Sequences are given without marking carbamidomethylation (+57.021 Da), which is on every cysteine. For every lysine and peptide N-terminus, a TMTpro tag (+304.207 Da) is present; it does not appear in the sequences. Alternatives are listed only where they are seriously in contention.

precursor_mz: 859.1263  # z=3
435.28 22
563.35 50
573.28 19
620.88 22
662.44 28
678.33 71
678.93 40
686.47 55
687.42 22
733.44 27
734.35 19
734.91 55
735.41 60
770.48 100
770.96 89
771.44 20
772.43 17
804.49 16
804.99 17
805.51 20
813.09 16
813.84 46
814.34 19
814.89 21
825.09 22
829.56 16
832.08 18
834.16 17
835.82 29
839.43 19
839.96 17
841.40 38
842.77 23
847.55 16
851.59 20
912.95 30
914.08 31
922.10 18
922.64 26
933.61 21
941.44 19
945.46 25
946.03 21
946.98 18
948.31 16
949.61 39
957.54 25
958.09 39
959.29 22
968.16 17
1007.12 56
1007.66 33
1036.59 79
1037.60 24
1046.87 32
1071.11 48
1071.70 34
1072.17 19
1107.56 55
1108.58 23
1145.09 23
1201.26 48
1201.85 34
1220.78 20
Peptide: MHIPESLQDLASSEAVQFLR
ID confidence: near certain
Alternatives: none in contention
PTMs: only the fixed ones
Chemical formula: C107[13C]7H184N28[15N]2O35S
Monoisotopic mass: 2574.3437 Da
Error: +5.2 ppm
Backbone bonds with an ion: 12 of 19
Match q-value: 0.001
From protein: Synaptogyrin (EGK_10835, A0A8J8YFU3)
Residues: 1-20
Protein's organism: Macaca mulatta
Measured neutral mass: 2574.357 Da
Stretches of unproven order: M1-H2, P4-Q8, S13-E14, F18-L19
Annotated peaks: 770.48: b11^2+, 1036.59: y9, 678.33: b9^2+, 1007.12: b16^2+, 686.47: b3, 734.91: b10^2+, 1107.56: y10, 563.35: y4, 1201.26: b19^2+, 813.84: b12^2+, 949.61: y8, 662.44: y5, 733.44: y6, 957.54: b15^2+, 945.46: y17^2+, 1037.60: y9 iso1, 1108.58: y10 iso1, 435.28: y3, 687.42: b3 iso1, 620.88: b8^2+, 1220.78: y11, 573.28: b2, 922.10: b14^2+, 804.99: b12-H2O^2+

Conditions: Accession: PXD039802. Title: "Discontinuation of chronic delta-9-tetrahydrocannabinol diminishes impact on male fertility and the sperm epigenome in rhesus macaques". Organism(s): Macaca mulatta. The sample: run type: fraction series; material: seminal fluid; mixed conditions: pre-THC, moderate THC, heavy THC and post-discontinuation samples plus pooled reference. The digestion used trypsin. Tandem mass spectra were obtained on Orbitrap Fusion. The fragment scans are low resolution (about ±0.5 m/z).